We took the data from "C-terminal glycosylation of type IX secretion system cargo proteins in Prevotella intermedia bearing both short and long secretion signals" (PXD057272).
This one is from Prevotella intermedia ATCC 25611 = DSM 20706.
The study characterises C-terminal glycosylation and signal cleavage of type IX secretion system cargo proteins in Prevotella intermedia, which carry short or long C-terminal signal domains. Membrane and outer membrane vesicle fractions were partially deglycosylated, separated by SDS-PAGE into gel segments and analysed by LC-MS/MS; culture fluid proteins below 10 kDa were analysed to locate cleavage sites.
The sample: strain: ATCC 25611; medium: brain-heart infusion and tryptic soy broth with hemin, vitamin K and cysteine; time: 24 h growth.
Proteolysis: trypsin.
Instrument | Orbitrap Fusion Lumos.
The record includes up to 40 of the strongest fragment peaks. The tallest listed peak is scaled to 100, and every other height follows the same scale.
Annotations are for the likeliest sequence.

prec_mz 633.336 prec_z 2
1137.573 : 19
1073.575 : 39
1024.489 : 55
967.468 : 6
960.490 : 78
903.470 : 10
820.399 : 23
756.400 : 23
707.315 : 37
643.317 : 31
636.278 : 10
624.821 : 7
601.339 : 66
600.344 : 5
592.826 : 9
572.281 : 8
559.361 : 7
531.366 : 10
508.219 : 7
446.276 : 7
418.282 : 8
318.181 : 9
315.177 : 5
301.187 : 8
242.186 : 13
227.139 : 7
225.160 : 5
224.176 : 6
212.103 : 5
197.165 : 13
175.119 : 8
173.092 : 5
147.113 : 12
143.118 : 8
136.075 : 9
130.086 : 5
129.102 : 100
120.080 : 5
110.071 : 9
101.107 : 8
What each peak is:
a1+: 101.107
immonium F: 120.080
y1+: 175.119
b2-H2O+: 224.176
b2-NH3+: 225.160
b2+: 242.186
y3-CH4SO+: 315.177
int. LGF: 318.181
a4+: 418.282
b4+: 446.276
y4+: 508.219
a5+: 531.366
b5+: 559.361
y5-CH4SO+: 572.281
prec-CH4SO++: 601.339
prec-NH3++: 624.821
y5+: 636.278
y6-CH4SO+: 643.317
y6+: 707.315
y7-CH4SO+: 756.400
y7+: 820.399
y8-CH4SO+: 903.470
y9-CH4SO+: 960.490
y8+: 967.468
y9+: 1024.489
y10-CH4SO+: 1073.575
y10+: 1137.573
Ranked matches:
* KLGFIAQEM(ox)GR	99%
Modifications: oxidation on M9 | Molecular formula: C55H92N16O16S | Calculated mass: 1264.6598 Da | Share of listed intensity explained: 72% | Bonds covered: 8 of 10 | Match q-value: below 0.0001 | Measured neutral mass: 1264.657 Da